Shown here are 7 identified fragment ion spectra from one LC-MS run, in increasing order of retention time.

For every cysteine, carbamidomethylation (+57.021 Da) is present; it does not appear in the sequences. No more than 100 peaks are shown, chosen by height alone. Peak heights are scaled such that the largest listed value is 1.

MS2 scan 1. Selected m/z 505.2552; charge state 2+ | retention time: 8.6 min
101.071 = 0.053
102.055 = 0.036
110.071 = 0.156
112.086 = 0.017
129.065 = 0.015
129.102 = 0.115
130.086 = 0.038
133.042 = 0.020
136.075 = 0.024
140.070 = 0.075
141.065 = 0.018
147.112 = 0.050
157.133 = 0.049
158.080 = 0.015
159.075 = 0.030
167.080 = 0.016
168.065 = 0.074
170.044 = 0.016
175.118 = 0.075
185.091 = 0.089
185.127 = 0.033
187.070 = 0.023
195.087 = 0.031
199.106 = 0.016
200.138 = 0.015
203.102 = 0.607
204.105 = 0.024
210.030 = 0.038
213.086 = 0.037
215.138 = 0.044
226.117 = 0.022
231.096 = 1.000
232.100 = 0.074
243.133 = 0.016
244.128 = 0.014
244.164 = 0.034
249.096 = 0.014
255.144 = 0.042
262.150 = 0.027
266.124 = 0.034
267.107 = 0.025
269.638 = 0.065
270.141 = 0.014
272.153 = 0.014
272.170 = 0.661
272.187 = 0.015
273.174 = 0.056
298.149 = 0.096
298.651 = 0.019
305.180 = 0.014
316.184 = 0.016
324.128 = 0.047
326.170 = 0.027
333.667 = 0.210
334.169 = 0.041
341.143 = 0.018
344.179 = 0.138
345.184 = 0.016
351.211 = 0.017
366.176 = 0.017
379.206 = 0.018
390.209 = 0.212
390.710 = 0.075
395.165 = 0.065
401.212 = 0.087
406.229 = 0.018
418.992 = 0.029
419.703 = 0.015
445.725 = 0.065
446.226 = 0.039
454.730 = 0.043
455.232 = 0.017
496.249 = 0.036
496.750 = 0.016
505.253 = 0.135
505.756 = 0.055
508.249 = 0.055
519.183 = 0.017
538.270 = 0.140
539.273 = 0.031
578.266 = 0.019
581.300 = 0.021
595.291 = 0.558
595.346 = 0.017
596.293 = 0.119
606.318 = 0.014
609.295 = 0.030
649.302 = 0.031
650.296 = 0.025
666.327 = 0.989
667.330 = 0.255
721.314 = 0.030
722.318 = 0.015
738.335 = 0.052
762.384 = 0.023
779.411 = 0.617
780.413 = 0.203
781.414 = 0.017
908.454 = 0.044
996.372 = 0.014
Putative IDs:
* TEIAGHEPR (prob. 0.99)
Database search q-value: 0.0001 | Protein: Spectrin alpha chain, non-erythrocytic 1-like (LOC116308157, A0A6P8J9G7) | Residues: 834-842 | Residues the ladder does not order: none
What each peak is: {"101.07": "internal-AG-CO", "102.06": "imm. E", "110.07": "imm. H", "112.09": "imm. R-NH3", "129.07": "internal-AG", "157.13": "internal-IA-CO", "175.12": "y(1)+", "185.13": "internal-IA", "195.09": "internal-GH", "203.10": "a(2)+", "204.11": "a(2)+ isotope", "213.09": "b(2)-H2O+", "215.14": "internal-EI-CO", "231.10": "b(2)+", "232.10": "b(2)+ isotope", "243.13": "internal-EI", "249.10": "internal-HE-H2O", "255.14": "y(2)-NH3+", "266.12": "internal-AGH", "267.11": "internal-HE", "269.64": "y(4)++", "270.14": "y(4)++ isotope", "272.17": "y(2)+", "273.17": "y(2)+ isotope", "298.15": "y(5)++", "298.65": "y(5)++ isotope", "316.18": "a(3)+", "324.13": "internal-GHE", "326.17": "b(3)-H2O+", "333.67": "y(6)++", "334.17": "y(6)++ isotope", "344.18": "b(3)+", "345.18": "b(3)+ isotope", "379.21": "internal-IAGH", "390.21": "y(7)++", "390.71": "y(7)++ isotope", "395.17": "internal-AGHE", "401.21": "y(3)+", "445.73": "y(8)-H2O++", "446.23": "y(8)-H2O++ isotope", "454.73": "y(8)++", "455.23": "y(8)++ isotope", "496.25": "p-H2O++", "496.75": "p-H2O++ isotope", "505.25": "p++", "505.76": "p++ isotope", "538.27": "y(4)+", "539.27": "y(4)+ isotope", "578.27": "y(5)-NH3+", "581.30": "a(6)+", "595.29": "y(5)+", "596.29": "y(5)+ isotope", "609.30": "b(6)+", "649.30": "y(6)-NH3+", "666.33": "y(6)+", "667.33": "y(6)+ isotope", "738.34": "b(7)+", "762.38": "y(7)-NH3+", "779.41": "y(7)+", "780.41": "y(7)+ isotope", "781.41": "y(7)+ 2nd isotope", "908.45": "y(8)+"}

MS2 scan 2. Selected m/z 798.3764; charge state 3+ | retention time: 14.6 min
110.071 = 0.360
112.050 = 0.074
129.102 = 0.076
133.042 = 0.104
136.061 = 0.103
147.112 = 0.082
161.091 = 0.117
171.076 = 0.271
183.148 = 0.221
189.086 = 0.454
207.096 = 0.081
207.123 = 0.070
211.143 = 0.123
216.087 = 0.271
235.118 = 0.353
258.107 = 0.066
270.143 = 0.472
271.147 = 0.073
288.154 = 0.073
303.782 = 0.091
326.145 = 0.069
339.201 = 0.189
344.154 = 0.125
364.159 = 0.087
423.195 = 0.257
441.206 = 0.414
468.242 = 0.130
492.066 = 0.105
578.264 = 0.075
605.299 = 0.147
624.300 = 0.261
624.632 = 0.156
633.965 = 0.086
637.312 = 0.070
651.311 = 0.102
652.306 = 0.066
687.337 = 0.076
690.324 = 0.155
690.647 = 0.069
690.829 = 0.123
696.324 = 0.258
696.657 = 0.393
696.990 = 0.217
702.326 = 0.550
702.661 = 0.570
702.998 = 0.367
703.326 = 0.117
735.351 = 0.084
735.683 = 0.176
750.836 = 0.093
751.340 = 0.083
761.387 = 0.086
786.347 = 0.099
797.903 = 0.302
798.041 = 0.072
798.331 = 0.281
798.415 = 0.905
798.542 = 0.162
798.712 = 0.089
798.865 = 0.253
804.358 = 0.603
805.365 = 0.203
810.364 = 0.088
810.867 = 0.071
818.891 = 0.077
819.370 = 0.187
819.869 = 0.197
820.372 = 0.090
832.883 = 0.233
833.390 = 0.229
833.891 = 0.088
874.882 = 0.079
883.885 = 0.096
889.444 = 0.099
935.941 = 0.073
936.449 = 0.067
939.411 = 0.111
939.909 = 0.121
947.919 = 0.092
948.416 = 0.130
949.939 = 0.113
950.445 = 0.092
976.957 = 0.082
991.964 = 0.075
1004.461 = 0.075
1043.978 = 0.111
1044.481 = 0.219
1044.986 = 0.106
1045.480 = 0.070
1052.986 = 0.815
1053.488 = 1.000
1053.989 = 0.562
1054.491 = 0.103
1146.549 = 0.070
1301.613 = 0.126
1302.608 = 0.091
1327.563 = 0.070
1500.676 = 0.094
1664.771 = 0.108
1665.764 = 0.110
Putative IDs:
* TSVPIQEHGVQSSTHPEHPHTS with an M+1 precursor (prob. 0.99)
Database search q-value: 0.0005 | Protein: Alpha-endosulfine-like (LOC116300093, A0A6P8IBL8) | Residues: 90-111 | Residues the ladder does not order: T1-S2, G9-H15, P16-E17, T21-S22
What each peak is: {"110.07": "imm. H", "161.09": "a(2)+", "171.08": "b(2)-H2O+", "183.15": "internal-PI-CO", "189.09": "b(2)+", "207.10": "y(2)+", "207.12": "internal-HP-CO", "211.14": "internal-PI", "235.12": "internal-HP", "258.11": "internal-QE", "270.14": "b(3)-H2O+", "271.15": "b(3)-H2O+ isotope", "288.15": "b(3)+", "326.15": "y(3)-H2O+", "339.20": "internal-PIQ", "344.15": "y(3)+", "364.16": "internal-HPE", "423.20": "y(4)-H2O+", "441.21": "y(4)+", "468.24": "internal-PIQE", "578.26": "y(5)+", "605.30": "internal-PIQEH", "702.33": "y(19)+++", "702.66": "y(19)+++ isotope", "703.00": "y(19)+++ 2nd isotope", "703.33": "y(19)+++ 3rd isotope", "735.35": "y(20)+++", "735.68": "y(20)+++ isotope", "750.84": "y(14)++", "751.34": "y(14)++ isotope", "786.35": "y(7)-H2O+", "798.04": "p+++", "804.36": "y(7)+", "805.37": "y(7)+ isotope", "810.36": "y(15)-H2O++", "810.87": "y(15)-H2O++ isotope", "819.37": "y(15)++", "819.87": "y(15)++ isotope", "820.37": "y(15)++ 2nd isotope", "874.88": "y(16)-H2O++", "883.89": "y(16)++", "939.41": "y(17)-NH3++", "939.91": "y(17)-NH3++ isotope", "947.92": "y(17)++", "948.42": "y(17)++ isotope", "1004.46": "y(18)++", "1043.98": "y(19)-H2O++", "1044.48": "y(19)-NH3++", "1044.99": "y(19)-NH3++ isotope", "1045.48": "y(19)-NH3++ 2nd isotope", "1052.99": "y(19)++", "1053.49": "y(19)++ isotope", "1053.99": "y(19)++ 2nd isotope", "1054.49": "y(19)++ 3rd isotope", "1327.56": "y(12)-NH3+", "1500.68": "y(14)+"}

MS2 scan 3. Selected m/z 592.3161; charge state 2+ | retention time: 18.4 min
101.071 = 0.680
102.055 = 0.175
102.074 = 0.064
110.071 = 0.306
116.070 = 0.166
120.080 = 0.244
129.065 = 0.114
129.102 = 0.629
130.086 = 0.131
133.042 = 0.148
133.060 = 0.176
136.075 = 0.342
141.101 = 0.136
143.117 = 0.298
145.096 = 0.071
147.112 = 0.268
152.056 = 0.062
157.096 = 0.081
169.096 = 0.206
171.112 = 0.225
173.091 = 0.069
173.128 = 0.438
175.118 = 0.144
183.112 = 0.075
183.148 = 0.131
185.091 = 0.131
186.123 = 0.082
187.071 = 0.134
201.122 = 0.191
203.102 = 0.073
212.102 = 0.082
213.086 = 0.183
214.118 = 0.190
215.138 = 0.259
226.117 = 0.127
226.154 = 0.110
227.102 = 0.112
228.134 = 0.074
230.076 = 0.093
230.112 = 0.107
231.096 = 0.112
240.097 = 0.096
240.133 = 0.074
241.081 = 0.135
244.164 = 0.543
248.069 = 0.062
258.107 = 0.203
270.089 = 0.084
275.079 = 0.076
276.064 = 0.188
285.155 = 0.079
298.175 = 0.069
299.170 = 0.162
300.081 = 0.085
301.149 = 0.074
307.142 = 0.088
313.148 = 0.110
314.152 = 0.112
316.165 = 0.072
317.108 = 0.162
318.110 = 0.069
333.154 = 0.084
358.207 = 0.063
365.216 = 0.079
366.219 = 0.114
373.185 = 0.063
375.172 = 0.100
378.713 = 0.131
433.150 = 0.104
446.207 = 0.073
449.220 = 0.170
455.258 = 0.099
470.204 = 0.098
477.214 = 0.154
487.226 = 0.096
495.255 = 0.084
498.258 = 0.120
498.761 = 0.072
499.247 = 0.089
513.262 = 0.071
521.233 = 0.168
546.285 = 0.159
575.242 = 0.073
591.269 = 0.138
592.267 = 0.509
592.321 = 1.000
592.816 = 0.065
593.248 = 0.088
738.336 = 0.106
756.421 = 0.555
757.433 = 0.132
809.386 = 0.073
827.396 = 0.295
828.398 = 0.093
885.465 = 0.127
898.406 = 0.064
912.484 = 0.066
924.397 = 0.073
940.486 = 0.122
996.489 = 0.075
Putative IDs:
* AVQEPISTNPK (prob. 0.99)
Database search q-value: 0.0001 | Protein: Nesprin-1-like (LOC116308019, A0A6P8J3K3) | Residues: 7703-7713 | Residues the ladder does not order: A1-V2, P5-I6, S7-T8
What each peak is: {"101.07": "imm. Q", "102.06": "imm. E", "102.07": "imm. Q isotope", "129.10": "y(1)-H2O+", "130.09": "y(1)-NH3+", "143.12": "a(2)+", "147.11": "y(1)+", "171.11": "b(2)+", "226.15": "y(2)-H2O+", "244.16": "y(2)+", "298.18": "internal-PIS", "299.17": "b(3)+", "313.15": "internal-TNP", "358.21": "y(3)+", "378.71": "y(7)++", "498.26": "y(9)-H2O++", "498.76": "y(9)-H2O++ isotope", "513.26": "internal-PISTN", "546.29": "y(5)+", "592.32": "p++", "756.42": "y(7)+", "885.47": "y(8)+", "996.49": "y(9)-NH3+"}

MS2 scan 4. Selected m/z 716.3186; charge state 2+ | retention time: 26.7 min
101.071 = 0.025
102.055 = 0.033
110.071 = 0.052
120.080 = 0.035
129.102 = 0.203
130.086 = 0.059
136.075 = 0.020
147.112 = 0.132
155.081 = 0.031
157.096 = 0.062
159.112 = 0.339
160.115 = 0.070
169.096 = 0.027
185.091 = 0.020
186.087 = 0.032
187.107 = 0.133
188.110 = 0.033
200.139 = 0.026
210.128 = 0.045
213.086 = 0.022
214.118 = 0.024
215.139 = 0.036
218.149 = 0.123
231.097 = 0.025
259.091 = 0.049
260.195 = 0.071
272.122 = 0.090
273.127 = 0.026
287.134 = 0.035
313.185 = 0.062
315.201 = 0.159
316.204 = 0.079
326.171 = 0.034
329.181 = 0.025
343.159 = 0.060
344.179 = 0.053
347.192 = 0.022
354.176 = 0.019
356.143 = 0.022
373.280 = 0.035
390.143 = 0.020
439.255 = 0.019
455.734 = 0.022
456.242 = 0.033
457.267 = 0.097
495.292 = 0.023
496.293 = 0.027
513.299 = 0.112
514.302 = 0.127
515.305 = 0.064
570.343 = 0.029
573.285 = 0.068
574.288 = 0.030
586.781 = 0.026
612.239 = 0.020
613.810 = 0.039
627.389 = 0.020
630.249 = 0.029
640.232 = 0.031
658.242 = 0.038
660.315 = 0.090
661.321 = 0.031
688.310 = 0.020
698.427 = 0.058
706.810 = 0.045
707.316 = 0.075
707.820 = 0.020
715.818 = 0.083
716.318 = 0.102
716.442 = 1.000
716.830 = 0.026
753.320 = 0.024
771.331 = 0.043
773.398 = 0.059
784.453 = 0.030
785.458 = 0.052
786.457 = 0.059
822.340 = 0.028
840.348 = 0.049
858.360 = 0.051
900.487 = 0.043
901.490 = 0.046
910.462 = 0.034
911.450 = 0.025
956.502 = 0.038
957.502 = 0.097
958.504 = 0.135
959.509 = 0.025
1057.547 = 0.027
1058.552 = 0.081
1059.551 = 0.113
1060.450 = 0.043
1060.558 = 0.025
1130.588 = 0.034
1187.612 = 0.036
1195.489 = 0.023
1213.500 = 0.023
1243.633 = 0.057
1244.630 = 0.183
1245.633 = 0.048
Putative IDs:
* EEFDHLSPEEAK with an M+1 precursor (prob. 0.90)
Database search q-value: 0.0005 | Protein: Reticulocalbin-3 (LOC116294961, A0A6P8HQ76) | Residues: 60-71 | Residues the ladder does not order: F3-D4, P8-E9
What each peak is: {"102.06": "a(1)+", "110.07": "imm. H", "120.08": "imm. F", "129.10": "y(1)-H2O+", "130.09": "y(1)-NH3+", "147.11": "y(1)+", "200.14": "y(2)-H2O+", "218.15": "y(2)+", "231.10": "a(2)+", "259.09": "b(2)+", "329.18": "y(3)-H2O+", "347.19": "y(3)+", "356.14": "internal-PEE", "455.73": "y(8)++", "573.29": "y(5)+", "574.29": "y(5)+ isotope", "586.78": "y(10)++", "630.25": "a(5)+", "640.23": "b(5)-H2O+", "658.24": "b(5)+", "660.32": "y(6)+", "661.32": "y(6)+ isotope", "706.81": "p-H2O++", "707.32": "p-NH3++", "707.82": "p-NH3++ isotope", "753.32": "b(6)-H2O+", "771.33": "b(6)+", "773.40": "y(7)+", "840.35": "b(7)-H2O+", "858.36": "b(7)+", "910.46": "y(8)+", "1195.49": "b(10)-H2O+", "1213.50": "b(10)+"}

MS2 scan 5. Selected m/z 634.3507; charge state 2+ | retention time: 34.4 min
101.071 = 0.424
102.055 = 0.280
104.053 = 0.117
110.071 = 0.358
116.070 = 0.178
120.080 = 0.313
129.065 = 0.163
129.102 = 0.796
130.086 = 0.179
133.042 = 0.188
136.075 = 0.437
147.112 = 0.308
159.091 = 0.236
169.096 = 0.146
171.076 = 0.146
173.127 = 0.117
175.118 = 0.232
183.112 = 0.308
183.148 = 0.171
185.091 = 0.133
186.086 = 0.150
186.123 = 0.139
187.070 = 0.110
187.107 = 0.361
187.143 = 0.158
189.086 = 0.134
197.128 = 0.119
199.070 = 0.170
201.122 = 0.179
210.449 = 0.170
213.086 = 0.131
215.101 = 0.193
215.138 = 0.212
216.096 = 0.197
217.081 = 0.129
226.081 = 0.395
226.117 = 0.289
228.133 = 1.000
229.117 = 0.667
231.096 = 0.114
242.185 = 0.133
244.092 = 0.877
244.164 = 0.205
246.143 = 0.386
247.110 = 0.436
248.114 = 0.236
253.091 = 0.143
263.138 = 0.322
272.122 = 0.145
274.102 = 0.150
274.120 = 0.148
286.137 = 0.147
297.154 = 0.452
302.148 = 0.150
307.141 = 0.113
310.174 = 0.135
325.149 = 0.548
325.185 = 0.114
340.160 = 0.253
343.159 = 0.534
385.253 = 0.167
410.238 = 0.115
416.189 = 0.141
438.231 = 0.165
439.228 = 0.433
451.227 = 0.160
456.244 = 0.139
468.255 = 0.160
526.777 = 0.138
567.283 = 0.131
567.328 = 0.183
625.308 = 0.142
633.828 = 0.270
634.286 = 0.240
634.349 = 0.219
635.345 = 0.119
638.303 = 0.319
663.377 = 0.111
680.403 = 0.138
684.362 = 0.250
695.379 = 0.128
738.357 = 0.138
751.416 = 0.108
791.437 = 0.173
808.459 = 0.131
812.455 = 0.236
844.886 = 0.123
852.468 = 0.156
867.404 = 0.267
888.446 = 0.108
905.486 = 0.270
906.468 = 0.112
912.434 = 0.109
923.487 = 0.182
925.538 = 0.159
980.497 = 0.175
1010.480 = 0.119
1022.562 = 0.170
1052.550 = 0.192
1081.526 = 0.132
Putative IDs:
* ENVLKPQNVQV (prob. 0.99)
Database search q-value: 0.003 | Residues the ladder does not order: E1-N2, P6-N8, Q10-V11
What each peak is: {"101.07": "imm. Q", "102.06": "a(1)+", "216.10": "a(2)+", "226.08": "b(2)-H2O+", "228.13": "y(2)-H2O+", "229.12": "y(2)-NH3+", "244.09": "b(2)+", "246.14": "y(2)+", "325.15": "b(3)-H2O+", "340.16": "internal-PQN", "343.16": "b(3)+", "438.23": "b(4)-H2O+", "439.23": "internal-PQNV", "456.24": "b(4)+", "468.26": "internal-KPQN", "567.28": "internal-PQNVQ", "634.35": "p++", "663.38": "b(6)-H2O+", "684.36": "y(6)+", "791.44": "b(7)-H2O+", "812.46": "y(7)+", "905.49": "b(8)-H2O+", "906.47": "b(8)-NH3+", "923.49": "b(8)+", "925.54": "y(8)+", "1022.56": "b(9)+"}

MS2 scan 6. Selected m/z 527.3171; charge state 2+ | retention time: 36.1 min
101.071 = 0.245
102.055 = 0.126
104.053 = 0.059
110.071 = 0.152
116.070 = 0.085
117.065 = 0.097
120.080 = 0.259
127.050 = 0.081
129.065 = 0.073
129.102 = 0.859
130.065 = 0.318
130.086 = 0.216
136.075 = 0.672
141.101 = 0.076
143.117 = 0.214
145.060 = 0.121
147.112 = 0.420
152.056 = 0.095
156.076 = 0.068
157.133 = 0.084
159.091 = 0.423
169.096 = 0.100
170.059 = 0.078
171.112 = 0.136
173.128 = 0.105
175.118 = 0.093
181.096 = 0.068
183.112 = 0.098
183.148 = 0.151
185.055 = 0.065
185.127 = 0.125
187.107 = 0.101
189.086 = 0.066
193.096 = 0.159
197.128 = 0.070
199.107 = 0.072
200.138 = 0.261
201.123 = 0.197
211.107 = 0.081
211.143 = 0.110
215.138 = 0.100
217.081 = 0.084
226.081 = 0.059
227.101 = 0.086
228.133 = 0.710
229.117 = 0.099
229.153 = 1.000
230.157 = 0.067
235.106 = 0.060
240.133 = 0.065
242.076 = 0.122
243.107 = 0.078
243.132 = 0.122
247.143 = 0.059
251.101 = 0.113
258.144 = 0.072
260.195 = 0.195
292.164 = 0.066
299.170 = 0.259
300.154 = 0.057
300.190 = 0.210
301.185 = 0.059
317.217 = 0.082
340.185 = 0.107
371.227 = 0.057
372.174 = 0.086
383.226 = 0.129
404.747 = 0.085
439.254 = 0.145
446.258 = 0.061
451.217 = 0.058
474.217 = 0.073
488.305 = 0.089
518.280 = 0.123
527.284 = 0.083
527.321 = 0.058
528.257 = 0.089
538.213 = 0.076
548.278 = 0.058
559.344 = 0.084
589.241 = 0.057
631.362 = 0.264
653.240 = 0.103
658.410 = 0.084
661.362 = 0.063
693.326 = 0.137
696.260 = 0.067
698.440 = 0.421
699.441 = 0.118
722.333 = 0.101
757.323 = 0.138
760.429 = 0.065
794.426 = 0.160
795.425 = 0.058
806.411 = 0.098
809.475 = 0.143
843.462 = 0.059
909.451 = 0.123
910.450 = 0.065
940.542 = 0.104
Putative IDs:
* LNQPIEVLK (prob. 0.99)
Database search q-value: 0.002 | Protein: Bleomycin hydrolase (LOC116295917, A0A6P8I4L2) | Residues: 304-312 | Residues the ladder does not order: P4-I5, E6-V7
What each peak is: {"101.07": "imm. Q", "102.06": "imm. E", "129.10": "y(1)-H2O+", "130.09": "y(1)-NH3+", "147.11": "y(1)+", "200.14": "a(2)+", "211.11": "b(2)-NH3+", "228.13": "b(2)+", "260.20": "y(2)+", "340.19": "internal-PIE", "404.75": "y(7)-H2O++", "439.25": "internal-PIEV", "488.31": "y(4)+", "698.44": "y(6)+", "699.44": "y(6)+ isotope", "809.48": "y(7)-NH3+", "940.54": "y(8)+"}

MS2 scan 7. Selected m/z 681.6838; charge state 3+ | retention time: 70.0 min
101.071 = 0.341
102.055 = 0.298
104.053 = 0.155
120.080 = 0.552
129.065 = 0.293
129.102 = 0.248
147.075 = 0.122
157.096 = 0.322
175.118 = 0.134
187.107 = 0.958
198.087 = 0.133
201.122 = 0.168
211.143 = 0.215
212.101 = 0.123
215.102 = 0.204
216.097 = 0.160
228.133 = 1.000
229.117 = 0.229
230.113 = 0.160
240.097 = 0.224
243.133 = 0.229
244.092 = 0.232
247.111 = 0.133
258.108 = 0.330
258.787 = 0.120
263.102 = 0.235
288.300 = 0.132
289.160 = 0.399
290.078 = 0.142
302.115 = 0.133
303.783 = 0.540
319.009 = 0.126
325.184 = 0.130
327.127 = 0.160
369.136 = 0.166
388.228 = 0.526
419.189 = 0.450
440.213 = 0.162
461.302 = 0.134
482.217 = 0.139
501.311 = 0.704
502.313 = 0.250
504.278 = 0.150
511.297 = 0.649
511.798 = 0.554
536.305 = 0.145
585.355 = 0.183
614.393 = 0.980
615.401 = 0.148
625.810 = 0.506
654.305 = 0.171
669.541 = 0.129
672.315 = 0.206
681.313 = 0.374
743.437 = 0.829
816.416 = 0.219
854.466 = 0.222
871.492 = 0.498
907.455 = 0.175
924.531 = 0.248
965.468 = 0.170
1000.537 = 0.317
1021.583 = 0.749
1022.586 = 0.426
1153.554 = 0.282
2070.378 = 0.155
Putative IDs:
* VDLENTLEQEQELLVNR with an M+1 precursor (prob. 0.99)
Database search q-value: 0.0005 | Protein: Coiled-coil domain-containing protein 6-like isoform X1 (LOC116288237, A0A6P8H624) | Residues: 173-189 | Residues the ladder does not order: V1-D2, L3-T6, L7-Q9
What each peak is: {"101.07": "imm. Q", "102.06": "imm. E", "175.12": "y(1)+", "187.11": "a(2)+", "215.10": "b(2)+", "289.16": "y(2)+", "388.23": "y(3)+", "501.31": "y(4)+", "502.31": "y(4)+ isotope", "614.39": "y(5)+", "615.40": "y(5)+ isotope", "654.31": "b(6)-H2O+", "672.32": "b(6)+", "743.44": "y(6)+", "854.47": "y(7)-NH3+", "871.49": "y(7)+", "1000.54": "y(8)+"}

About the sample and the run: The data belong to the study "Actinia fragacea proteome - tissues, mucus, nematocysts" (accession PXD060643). Species of origin: Actinia fragacea. Sample conditions: extract: SDT buffer protein extract, trypsin digest. The proteins had been digested by trypsin. Tandem mass spectra were obtained on Q Exactive HF by means of HCD fragmentation.